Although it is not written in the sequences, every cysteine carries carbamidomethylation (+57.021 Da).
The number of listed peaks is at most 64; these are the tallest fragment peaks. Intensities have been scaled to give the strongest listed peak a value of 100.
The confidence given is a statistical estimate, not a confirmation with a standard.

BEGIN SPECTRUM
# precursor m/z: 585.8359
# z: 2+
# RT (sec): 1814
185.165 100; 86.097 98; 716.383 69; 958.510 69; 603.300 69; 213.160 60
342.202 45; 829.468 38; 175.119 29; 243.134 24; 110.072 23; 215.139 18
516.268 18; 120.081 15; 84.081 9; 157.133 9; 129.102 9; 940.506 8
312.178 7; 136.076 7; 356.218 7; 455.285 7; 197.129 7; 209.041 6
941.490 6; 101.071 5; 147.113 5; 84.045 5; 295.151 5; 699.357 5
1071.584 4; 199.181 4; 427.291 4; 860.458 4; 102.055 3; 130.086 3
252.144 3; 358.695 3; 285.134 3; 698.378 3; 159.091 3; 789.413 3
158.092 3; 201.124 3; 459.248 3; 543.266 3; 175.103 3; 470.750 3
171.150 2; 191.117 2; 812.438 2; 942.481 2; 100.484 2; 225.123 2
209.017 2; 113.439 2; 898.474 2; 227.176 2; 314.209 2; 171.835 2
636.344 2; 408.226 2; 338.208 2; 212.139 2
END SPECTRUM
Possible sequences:
* VIEIISGFHR, high, 99%
Error: +1.3 ppm; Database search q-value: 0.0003; Taxon: Trichuris suis; Order not fixed by the main ion series: V1-I2
Peak annotations:
* 84.045 = immonium E-18
* 86.097 = immonium L/I
* 102.055 = immonium E
* 110.072 = immonium H
* 120.081 = immonium F
* 158.092 = y1-17
* 175.119 = y1
* 185.165 = a2
* 199.181 = internal II-28
* 201.124 = internal IS
* 213.160 = b2
* 215.139 = internal IE-28
* 225.123 = internal IE-18
* 227.176 = internal II
* 243.134 = internal IE
* 285.134 = internal FH
* 295.151 = y2-17
* 312.178 = y2
* 314.209 = a3
* 338.208 = internal IEI-18
* 342.202 = b3
* 356.218 = internal IEI
* 358.695 = y6^2
* 427.291 = a4
* 455.285 = b4
* 459.248 = y3
* 470.750 = y8-18^2
* 516.268 = y4
* 603.300 = y5
* 698.378 = y6-18
* 699.357 = y6-17
* 716.383 = y6
* 812.438 = y7-17
* 829.468 = y7
* 940.506 = y8-18
* 941.490 = y8-17
* 958.510 = y8

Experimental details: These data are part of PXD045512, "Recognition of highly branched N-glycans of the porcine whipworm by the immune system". Sample from Trichuris suis. The study characterises N-glycans of the porcine whipworm Trichuris suis and tests their recognition by lectins, C-reactive protein and infected pig sera using a natural glycan microarray. The deposited LC-MS/MS run is a proteomic identification of a selected SDS-PAGE gel band from worm material. Protein cleavage by trypsin. The instrument used was Q Exactive.